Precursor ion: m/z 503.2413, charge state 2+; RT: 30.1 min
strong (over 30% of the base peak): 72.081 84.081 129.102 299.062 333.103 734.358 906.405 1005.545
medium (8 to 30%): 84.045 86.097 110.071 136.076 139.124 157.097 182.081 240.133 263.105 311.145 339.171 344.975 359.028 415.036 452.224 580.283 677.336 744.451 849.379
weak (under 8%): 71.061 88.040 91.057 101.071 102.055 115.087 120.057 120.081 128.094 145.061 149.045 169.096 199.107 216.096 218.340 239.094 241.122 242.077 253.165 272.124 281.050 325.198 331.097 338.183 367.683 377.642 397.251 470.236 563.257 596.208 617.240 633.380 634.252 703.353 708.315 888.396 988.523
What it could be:
* VGDGPQNRY: near certain, 99%
Mods: none
Elemental formula: C42H64N14O15
Monoisotopic mass: 1004.4676 Da
Precursor error: +0.5 ppm
Matched intensity: 50%
Backbone bonds with an ion: 8 of 8
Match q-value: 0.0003
Protein: Endoplasmic reticulum junction formation protein lunapark (LNPK, Q9C0E8)
Location: 264-272
Organism: Homo sapiens
Measured neutral mass: 1004.468 Da
Order not fixed by the main ion series: none
Marked peaks:
mz,ion
182.081,y1
338.183,y2
452.224,y3
580.283,y4
677.336,y5
339.171,y5(2+)
734.358,y6
367.683,y6(2+)
849.379,y7
906.405,y8
157.097,b2
272.124,b3
563.257,y4-NH3
888.396,y8-H2O
129.102,a2
72.081,V immonium
84.045,Q-NH3 immonium
88.040,D immonium
101.071,Q immonium
136.076,Y immonium

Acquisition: The sample was obtained from Homo sapiens. Sample details: extract: MHC class I immunoprecipitated peptides. These peptides were analyzed without prior protease digestion. The spectra were recorded on orbitrap.